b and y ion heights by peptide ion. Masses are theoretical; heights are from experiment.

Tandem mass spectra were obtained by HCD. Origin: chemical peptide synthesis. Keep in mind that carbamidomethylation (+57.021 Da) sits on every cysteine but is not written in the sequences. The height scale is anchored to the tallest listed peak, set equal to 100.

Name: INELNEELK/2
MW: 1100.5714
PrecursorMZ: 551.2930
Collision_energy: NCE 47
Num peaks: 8
147.11 95 y(1)
228.13 100 b(2)
260.20 94 y(2)
357.18 97 b(3)
389.24 26 y(3)
518.28 25 y(4)
632.33 28 y(5)
745.41 12 y(6)

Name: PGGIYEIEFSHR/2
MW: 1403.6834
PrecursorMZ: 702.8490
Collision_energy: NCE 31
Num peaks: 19
155.08 12 b(2)
175.12 25 y(1)
212.10 54 b(3)
312.18 7 y(2)
325.19 37 b(4)
399.21 7 y(3)
488.25 7 b(5)
540.76 6 y(8)²⁺
546.28 21 y(4)
617.29 16 b(6)
654.32 9 y(11)²⁺
675.32 34 y(5)
730.38 6 b(7)
788.40 46 y(6)
917.45 45 y(7)
1080.51 100 y(8)
1193.59 10 y(9)
1250.62 13 y(10)
1307.64 28 y(11)

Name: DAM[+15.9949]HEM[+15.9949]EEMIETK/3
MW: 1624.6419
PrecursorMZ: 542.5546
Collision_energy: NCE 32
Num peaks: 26
147.11 40 y(1)
187.07 26 b(2)
245.65 3 y(4)²⁺
248.16 100 y(2)
300.61 5 b(5)²⁺
311.17 3 y(5)²⁺
334.11 3 b(3)
374.13 10 b(6)²⁺
377.20 42 y(3)
438.65 17 b(7)²⁺
471.17 23 b(4)
490.29 60 y(4)
503.17 8 b(8)²⁺
600.21 24 b(5)
621.33 79 y(5)
646.78 14 y(10)²⁺
720.30 29 y(11)²⁺
747.24 18 b(6)
750.37 26 y(6)
755.81 3 y(12)²⁺
876.29 20 b(7)
879.41 17 y(7)
1005.33 17 b(8)
1026.45 2 y(8)
1136.37 7 b(9)
1155.49 6 y(9)

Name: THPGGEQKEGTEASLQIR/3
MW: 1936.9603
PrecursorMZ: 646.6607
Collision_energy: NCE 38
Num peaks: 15
175.12 20 y(1)
239.11 100 b(2)
288.20 6 y(2)
416.26 7 y(3)
529.35 6 y(4)
616.38 16 y(5)
687.41 29 y(6)
801.91 8 y(15)²⁺
816.46 13 y(7)
850.43 31 y(16)²⁺
917.51 10 y(8)
974.53 67 y(9)
1103.57 54 y(10)
1231.66 20 y(11)
1359.72 4 y(12)

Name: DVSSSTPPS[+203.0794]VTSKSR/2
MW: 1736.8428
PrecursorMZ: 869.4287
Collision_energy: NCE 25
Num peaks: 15
215.10 9 b(2)
302.13 7 b(3)
389.17 3 b(4)
477.28 2 y(4)
577.25 4 b(6)
578.33 3 y(5)
581.31 64 y(9)²⁺
631.83 5 y(10)²⁺
718.86 11 y(12)²⁺
762.38 17 y(13)²⁺
811.92 7 y(14)²⁺
1064.56 4 y(8)
1161.61 100 y(9)
1262.66 9 y(10)
1349.69 7 y(11)

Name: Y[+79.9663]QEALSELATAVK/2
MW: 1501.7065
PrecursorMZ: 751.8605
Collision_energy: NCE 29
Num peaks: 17
147.11 11 y(1)
246.18 8 y(2)
317.22 11 y(3)
372.10 76 b(2)
418.27 16 y(4)
489.30 14 y(5)
501.14 29 b(3)
572.18 23 b(4)
602.39 15 y(6)
685.26 11 b(5)
731.43 18 y(7)
818.46 100 y(8)
931.55 77 y(9)
1002.58 70 y(10)
1014.42 2 b(8)
1131.63 81 y(11)
1356.61 2 b(12)

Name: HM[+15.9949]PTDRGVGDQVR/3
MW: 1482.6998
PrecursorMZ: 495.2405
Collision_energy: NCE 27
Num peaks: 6
285.10 18 b(2)
402.25 6 y(3)
443.75 6 y(8)²⁺
541.74 3 b(10)²⁺
600.31 100 y(11)²⁺
673.83 24 y(12)²⁺

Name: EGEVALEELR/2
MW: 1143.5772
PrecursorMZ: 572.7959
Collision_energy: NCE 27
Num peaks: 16
175.12 5 y(1)
187.07 7 b(2)
288.20 9 y(2)
316.11 26 b(3)
330.19 1 y(5)²⁺
415.18 4 b(4)
415.24 3 y(7)²⁺
417.25 14 y(3)
486.22 4 b(5)
546.29 42 y(4)
599.30 1 b(6)
659.37 67 y(5)
730.41 100 y(6)
829.48 28 y(7)
958.52 4 y(8)
1015.54 3 y(9)

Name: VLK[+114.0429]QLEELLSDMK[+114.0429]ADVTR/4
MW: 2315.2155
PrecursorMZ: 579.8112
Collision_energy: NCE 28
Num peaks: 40
175.12 6 y(1)
188.12 1 y(3)²⁺
213.16 25 b(2)
276.17 17 y(2)
281.15 2 y(5)²⁺
292.18 6 b(4)²⁺
348.72 7 b(5)²⁺
375.24 22 y(3)
402.22 19 y(6)²⁺
413.25 12 b(6)²⁺
417.21 3 y(10)³⁺
454.91 4 y(11)³⁺
455.30 9 b(3)
467.74 32 y(7)²⁺
477.77 20 b(7)²⁺
490.26 37 y(4)
525.26 20 y(8)²⁺
534.31 17 b(8)²⁺
561.30 84 y(5)
568.77 100 y(9)²⁺
583.36 17 b(4)
590.85 3 b(9)²⁺
625.31 95 y(10)²⁺
681.86 47 y(11)²⁺
691.88 6 b(11)²⁺
696.44 15 b(5)
702.03 51 y(16)³⁺
739.72 20 y(17)³⁺
746.38 60 y(12)²⁺
803.44 22 y(6)
810.90 21 y(13)²⁺
825.48 17 b(6)
867.44 8 y(14)²⁺
931.47 5 y(15)²⁺
934.48 12 y(7)
954.53 35 b(7)
1049.50 13 y(8)
1067.61 18 b(8)
1136.54 30 y(9)
1249.62 5 y(10)